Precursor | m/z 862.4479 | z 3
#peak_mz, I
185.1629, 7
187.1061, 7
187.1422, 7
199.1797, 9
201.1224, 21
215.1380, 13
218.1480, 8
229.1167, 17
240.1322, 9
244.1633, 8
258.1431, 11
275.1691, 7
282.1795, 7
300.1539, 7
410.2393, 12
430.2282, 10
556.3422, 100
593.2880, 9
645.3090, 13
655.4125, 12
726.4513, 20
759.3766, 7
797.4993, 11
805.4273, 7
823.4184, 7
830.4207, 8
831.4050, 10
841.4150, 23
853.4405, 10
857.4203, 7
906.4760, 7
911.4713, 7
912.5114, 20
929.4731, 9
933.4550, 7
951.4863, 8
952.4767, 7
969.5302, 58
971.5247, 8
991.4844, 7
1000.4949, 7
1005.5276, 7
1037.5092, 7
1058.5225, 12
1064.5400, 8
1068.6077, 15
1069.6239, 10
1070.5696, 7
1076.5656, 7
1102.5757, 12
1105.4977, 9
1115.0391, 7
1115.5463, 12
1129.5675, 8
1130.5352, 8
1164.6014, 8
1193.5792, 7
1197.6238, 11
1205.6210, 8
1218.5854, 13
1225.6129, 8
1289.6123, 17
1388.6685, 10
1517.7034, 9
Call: SSDGIM[Oxidation]VARGDLAVEVGDAAVPALQK
Assignment confidence: 99%
Modified residues: oxidation on M6
Precursor mass error: +2.0 ppm
Bond coverage: 13 of 25
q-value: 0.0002
What each peak is: 556.3422 = y5; 969.5302 = y10; 201.1224 = int(DL-CO); 726.4513 = y7; 912.5114 = y9; 1289.6123 = b13; 229.1167 = int(DL); 1068.6077 = y11; 645.3090 = b13++; 1218.5854 = b12; 410.2393 = int(PALQ); 655.4125 = y6; 258.1431 = y2-NH3; 1197.6238 = y12; 797.4993 = y8; 1388.6685 = b14; 1105.4977 = b11; 1517.7034 = b15; 1225.6129 = b13-CH4SO; 933.4550 = b9; 759.3766 = b15++; 275.1691 = y2; 300.1539 = int(DLA); 282.1795 = int(PAL)

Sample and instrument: Proteins were cut into peptides with trypsin. MS2 spectra: HCD, acquired on Q Exactive Plus.